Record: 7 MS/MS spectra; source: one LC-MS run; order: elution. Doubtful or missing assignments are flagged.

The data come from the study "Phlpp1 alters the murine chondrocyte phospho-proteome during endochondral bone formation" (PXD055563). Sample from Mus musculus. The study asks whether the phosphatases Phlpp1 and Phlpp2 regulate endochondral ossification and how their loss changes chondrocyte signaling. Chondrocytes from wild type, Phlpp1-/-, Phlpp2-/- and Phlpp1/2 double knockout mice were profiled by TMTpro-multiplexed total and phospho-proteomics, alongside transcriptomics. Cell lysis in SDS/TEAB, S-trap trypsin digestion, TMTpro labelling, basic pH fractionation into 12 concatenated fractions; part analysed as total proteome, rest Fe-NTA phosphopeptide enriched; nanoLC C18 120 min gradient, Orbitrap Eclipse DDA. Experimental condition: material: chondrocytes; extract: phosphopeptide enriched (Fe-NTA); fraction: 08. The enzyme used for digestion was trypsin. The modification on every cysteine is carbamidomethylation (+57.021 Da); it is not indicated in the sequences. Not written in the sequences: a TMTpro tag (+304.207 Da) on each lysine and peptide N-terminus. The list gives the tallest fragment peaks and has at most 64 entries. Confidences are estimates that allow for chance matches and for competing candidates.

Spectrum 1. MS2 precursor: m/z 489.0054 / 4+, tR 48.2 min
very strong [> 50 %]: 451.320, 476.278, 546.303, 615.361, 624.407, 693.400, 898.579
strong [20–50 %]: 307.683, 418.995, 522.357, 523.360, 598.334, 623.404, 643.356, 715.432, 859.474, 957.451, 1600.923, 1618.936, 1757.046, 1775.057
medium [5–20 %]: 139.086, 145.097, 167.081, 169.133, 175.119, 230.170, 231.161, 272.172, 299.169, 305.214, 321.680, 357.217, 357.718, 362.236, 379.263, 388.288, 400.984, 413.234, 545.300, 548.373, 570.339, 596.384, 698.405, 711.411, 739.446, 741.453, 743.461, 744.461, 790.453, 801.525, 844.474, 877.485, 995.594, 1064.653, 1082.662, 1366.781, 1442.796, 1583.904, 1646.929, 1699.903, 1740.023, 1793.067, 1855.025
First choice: RYS(ph)PS(ph)PPPKR - 0.99
Precursor error: -0.3 ppm
Backbone bonds with an ion: 4 of 9
Source protein: Serine/arginine repetitive matrix protein 1 (Srrm1, Q52KI8)
Fragment ions: y1+ = 175.119; y4+ = 801.525; y5+ = 898.579; b1++ = 231.161; y7-H3PO4+ = 1064.653; b3-H3PO4+ = 693.400; b4-H3PO4+ = 790.453; b5-H3PO4+ = 957.451; a2+ = 596.384; tag ion = 305.214

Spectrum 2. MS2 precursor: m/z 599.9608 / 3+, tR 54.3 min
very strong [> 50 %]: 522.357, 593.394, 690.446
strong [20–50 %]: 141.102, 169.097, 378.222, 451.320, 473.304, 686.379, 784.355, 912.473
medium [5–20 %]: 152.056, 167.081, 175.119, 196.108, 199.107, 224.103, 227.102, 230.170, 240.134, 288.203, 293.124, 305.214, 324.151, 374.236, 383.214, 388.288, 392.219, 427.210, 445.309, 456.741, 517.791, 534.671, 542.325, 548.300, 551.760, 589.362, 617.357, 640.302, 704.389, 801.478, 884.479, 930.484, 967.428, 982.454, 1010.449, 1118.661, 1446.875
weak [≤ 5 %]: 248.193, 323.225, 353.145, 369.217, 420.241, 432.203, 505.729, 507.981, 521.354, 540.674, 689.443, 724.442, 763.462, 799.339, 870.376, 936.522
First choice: S(ph)VSGS(ph)PEPAAK - 0.95
Precursor error: -0.1 ppm
Backbone bonds with an ion: 4 of 10
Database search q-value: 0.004
Source protein: Serine/arginine repetitive matrix protein 1 (Srrm1, Q52KI8)
Fragment ions: y1+ = 451.320; y2+ = 522.357; y3+ = 593.394; y4+ = 690.446; y5-H2O+ = 801.478; b2-H3PO4+ = 473.304; b3-H2O+ = 640.302; b4-H3PO4+ = 617.357; b5-H3PO4+ = 784.355; b7-H3PO4+ = 1010.449; internal-PA-CO = 141.102; internal-PA = 169.097; internal-PE-CO = 199.107; internal-PE = 227.102; internal-PAA = 240.134; tag ion = 305.214

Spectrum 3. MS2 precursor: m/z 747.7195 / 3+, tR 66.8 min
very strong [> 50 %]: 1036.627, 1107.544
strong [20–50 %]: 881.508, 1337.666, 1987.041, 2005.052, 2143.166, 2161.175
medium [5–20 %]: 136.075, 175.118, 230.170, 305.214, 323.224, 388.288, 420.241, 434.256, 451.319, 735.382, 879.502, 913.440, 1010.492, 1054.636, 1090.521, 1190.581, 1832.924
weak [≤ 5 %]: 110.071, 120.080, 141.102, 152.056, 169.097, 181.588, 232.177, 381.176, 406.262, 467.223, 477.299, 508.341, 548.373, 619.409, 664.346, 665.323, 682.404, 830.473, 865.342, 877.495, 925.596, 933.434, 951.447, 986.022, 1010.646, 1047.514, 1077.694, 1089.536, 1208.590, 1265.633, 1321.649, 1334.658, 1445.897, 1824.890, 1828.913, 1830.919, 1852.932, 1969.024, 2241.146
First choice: ESKT(ph)PPPYSVYER - 0.90; ES(ph)KTPPPYSVYER - 0.10
Precursor error: -0.4 ppm
Backbone bonds with an ion: 7 of 12
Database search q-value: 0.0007
Source protein: Dedicator of cytokinesis protein 4 (Dock4, P59764)
Fragment ions for the leading candidate: y1+ = 175.118; y3+ = 467.223; y7+ = 913.440; y8+ = 1010.492; y9+ = 1107.544; b1+ = 434.256; b3++ = 477.299; y9-H2O+ = 1089.536; y9-NH3+ = 1090.521; y10-H3PO4+ = 1190.581; b4-H3PO4+ = 1036.627; a1+ = 406.262; a3+ = 925.596; precursor+ = 2241.146; immonium Y = 136.075; tag ion = 305.214

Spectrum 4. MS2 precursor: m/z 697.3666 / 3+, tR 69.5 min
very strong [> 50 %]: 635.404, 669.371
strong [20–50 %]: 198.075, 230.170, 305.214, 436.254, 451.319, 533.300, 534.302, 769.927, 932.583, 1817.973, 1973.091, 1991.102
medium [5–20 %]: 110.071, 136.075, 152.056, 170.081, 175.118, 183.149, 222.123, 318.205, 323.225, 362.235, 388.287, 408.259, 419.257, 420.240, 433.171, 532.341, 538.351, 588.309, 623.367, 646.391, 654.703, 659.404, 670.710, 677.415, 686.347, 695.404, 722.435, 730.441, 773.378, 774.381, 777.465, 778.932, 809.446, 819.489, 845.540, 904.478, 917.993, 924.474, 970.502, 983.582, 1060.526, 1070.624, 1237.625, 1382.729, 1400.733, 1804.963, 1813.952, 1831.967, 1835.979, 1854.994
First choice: MPIEESS(ph)PEKVR - 0.80; MPIEES(ph)SPEKVR - 0.15
Source protein: Nuclear receptor corepressor 1 (Ncor1, Q60974)
Fragment ions for the leading candidate: y1+ = 175.118; y5+ = 932.583; b1+ = 436.254; b3+ = 646.391; b5+ = 904.478; y11-H3PO4++ = 778.932; b7-H3PO4+ = 1060.526; a1+ = 408.259; tag ion = 305.214

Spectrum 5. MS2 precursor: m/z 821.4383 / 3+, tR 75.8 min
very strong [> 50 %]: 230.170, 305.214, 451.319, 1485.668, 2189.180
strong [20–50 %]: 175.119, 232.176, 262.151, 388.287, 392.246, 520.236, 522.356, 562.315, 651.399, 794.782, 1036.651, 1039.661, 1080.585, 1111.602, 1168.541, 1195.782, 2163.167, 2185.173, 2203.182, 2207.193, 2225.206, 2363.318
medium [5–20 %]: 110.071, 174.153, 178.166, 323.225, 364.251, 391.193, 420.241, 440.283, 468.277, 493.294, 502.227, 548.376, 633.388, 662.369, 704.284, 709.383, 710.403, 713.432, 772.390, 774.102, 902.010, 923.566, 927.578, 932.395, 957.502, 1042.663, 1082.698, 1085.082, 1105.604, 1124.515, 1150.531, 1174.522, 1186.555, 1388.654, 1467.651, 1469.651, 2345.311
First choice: STS(ph)FTENDLKEAK - 0.95
Precursor error: +0.3 ppm
Backbone bonds with an ion: 7 of 12
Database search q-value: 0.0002
Source protein: Synaptopodin (Synpo, Q8CC35)
Fragment ions: y1+ = 451.319; y2+ = 522.356; y3+ = 651.399; y7++ = 713.432; y10++ = 902.010; b1+ = 392.246; b2+ = 493.294; y3-H2O+ = 633.388; b3-H3PO4+ = 562.315; b4-H3PO4+ = 709.383; b8-H3PO4+ = 1168.541; b12-H3PO4++ = 957.502; a1+ = 364.251; tag ion = 305.214

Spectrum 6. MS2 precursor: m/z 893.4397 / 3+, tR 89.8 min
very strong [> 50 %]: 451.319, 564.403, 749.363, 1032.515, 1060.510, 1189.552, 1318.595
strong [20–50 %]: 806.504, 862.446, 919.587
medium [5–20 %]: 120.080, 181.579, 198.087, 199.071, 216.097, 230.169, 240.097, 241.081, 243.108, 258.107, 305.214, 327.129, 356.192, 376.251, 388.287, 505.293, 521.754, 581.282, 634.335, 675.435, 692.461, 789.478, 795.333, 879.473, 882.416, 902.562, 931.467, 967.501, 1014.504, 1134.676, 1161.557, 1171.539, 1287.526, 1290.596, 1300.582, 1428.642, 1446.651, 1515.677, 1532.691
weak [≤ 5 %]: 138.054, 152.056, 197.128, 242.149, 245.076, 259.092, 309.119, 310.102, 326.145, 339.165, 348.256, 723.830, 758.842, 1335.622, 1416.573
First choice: AEEDLS(ph)EEEQSQLNQLK - 0.99
Precursor error: -0.3 ppm
Backbone bonds with an ion: 13 of 16
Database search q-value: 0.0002
Source protein: Nitric oxide-associated protein 1 (Noa1, Q9JJG9)
Fragment ions: y1+ = 451.319; y2+ = 564.403; y3+ = 692.461; y4+ = 806.504; y5+ = 919.587; y7+ = 1134.676; b1+ = 376.251; b2+ = 505.293; b3+ = 634.335; b4+ = 749.363; b5+ = 862.446; b8+ = 1287.526; b9+ = 1416.573; y3-NH3+ = 675.435; y4-NH3+ = 789.478; y5-NH3+ = 902.562; b6-H3PO4+ = 931.467; b7-H3PO4+ = 1060.510; b8-H3PO4+ = 1189.552; b9-H3PO4+ = 1318.595; b10-H3PO4+ = 1446.651; a1+ = 348.256; internal-QS-H2O = 198.087; internal-QS = 216.097; internal-EQ-H2O = 240.097; internal-EE-H2O = 241.081; internal-QL = 242.149; internal-NQ = 243.108; internal-ED = 245.076; internal-EQ = 258.107; internal-EE = 259.092; internal-QLN = 356.192; tag ion = 305.214

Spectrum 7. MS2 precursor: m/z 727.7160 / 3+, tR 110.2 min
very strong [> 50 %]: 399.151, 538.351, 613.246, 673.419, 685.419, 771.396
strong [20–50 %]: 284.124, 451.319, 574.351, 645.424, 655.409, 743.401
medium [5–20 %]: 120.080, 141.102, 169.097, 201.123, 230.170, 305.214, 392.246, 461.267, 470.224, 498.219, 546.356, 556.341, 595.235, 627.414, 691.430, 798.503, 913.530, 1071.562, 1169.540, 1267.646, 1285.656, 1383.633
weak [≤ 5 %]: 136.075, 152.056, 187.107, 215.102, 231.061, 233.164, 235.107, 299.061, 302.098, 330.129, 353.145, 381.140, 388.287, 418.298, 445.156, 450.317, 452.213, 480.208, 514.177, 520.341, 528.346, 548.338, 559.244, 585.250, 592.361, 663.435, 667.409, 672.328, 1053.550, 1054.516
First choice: SS(ph)LVPADDVDIFSK - 0.98
Precursor error: -0.1 ppm
Backbone bonds with an ion: 11 of 13
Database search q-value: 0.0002
Fragment ions: y1+ = 451.319; y2+ = 538.351; y3+ = 685.419; y4+ = 798.503; y5+ = 913.530; b1+ = 392.246; b2+ = 559.244; b3+ = 672.328; b4+ = 771.396; b7+ = 1054.516; b8+ = 1169.540; b10+ = 1383.633; y2-H2O+ = 520.341; y3-H2O+ = 667.409; b2-H3PO4+ = 461.267; b3-H3PO4+ = 574.351; b4-H3PO4+ = 673.419; b8-H3PO4+ = 1071.562; b10-H3PO4+ = 1285.656; a4+ = 743.401; internal-PA-CO = 141.102; internal-PA = 169.097; internal-DV-CO = 187.107; internal-DV = 215.102; internal-DD = 231.061; internal-FS = 235.107; internal-PAD = 284.124; internal-ADD = 302.098; internal-DDV = 330.129; internal-PADD = 399.151; internal-DDVD = 445.156; internal-PADDV = 498.219; internal-PADDVD = 613.246; immonium F = 120.080; tag ion = 305.214